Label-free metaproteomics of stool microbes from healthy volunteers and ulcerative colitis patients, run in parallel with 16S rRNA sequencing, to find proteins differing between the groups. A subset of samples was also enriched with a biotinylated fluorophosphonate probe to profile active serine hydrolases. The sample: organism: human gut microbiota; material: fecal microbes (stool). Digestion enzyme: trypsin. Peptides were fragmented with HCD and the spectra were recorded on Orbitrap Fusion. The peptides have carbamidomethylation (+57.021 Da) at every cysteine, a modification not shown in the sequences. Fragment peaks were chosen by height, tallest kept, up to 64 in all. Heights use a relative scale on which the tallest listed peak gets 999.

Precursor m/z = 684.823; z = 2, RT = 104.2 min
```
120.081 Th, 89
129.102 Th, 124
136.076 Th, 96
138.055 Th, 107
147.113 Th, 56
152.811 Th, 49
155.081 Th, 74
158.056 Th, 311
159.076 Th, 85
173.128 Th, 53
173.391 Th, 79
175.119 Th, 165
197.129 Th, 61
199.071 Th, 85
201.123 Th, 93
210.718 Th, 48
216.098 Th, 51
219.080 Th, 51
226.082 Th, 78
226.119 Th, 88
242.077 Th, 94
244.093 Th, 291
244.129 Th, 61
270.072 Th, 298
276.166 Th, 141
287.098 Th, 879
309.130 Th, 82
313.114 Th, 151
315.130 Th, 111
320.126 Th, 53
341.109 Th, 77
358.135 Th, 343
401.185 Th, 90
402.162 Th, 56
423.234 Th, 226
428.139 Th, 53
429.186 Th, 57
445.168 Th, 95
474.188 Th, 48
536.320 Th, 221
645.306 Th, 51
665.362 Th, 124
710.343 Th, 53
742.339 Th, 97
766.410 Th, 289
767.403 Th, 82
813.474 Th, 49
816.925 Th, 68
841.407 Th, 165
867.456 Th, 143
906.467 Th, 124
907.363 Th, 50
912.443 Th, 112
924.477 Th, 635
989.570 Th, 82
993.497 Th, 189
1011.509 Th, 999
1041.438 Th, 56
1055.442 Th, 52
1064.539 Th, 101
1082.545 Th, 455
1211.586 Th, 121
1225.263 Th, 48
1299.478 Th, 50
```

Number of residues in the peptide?
12 residues.

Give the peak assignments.
y1 at 175.12, y2 at 276.17, y3 at 423.23, y4 at 536.32, y5 at 665.36, y6 at 766.41, y7 at 867.46, y8 at 924.48, y9 at 1011.51, y10 at 1082.55, y11 at 1211.59, b1 at 158.06, b2 at 287.10, b3 at 358.14, b4 at 445.17, y8-H2O at 906.47, y9-H2O at 993.50, y10-H2O at 1064.54, b2-NH3 at 270.07, b3-NH3 at 341.11, b4-NH3 at 428.14, int(AS) at 159.08, int(ASG) at 216.10, imm. F at 120.08

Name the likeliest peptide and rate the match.
(+43.01)-NEASGTTELFTR
P(correct): 85%
Lower-ranked matches: none